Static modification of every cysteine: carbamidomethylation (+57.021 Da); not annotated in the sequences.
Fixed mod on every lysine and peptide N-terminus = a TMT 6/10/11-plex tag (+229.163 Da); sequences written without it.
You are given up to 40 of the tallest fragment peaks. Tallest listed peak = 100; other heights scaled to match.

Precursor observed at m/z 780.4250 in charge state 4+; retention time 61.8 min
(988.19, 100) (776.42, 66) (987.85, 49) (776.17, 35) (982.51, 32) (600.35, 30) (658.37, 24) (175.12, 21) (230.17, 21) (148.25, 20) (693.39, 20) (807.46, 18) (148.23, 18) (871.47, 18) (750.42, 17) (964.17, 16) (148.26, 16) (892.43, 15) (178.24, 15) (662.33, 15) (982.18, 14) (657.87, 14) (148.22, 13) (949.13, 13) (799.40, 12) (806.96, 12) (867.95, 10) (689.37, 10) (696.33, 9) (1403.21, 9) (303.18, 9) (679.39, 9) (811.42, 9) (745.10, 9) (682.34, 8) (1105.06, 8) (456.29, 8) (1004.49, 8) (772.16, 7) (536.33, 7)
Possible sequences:
1) QIKENENAINEYSSELEKHR (prob. 0.90)
Chemical formula: C126[13C]12H223N34[15N]3O44; Share of listed intensity explained: 39%; Species: Felis catus; Precursor neutral mass: 3117.671 Da
Annotation: 175.12 -> y1, 230.17 -> intact tag, 456.29 -> y5++, 536.33 -> b5++, 657.87 -> b7++, 689.37 -> y9++, 693.39 -> b8++, 776.17 -> precursor-NH3++++, 776.42 -> precursor-NH3++++ 13C, 806.96 -> b10++, 807.46 -> b10++ 13C, 871.47 -> b11++, 982.18 -> b19+++, 982.51 -> b19+++ 13C

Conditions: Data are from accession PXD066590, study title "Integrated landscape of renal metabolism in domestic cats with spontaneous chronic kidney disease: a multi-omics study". The sample was prepared from Felis catus. Recorded for this sample: material: kidney medulla. Peptides were produced with trypsin as the protease. The instrument in this experiment was Orbitrap Fusion Lumos.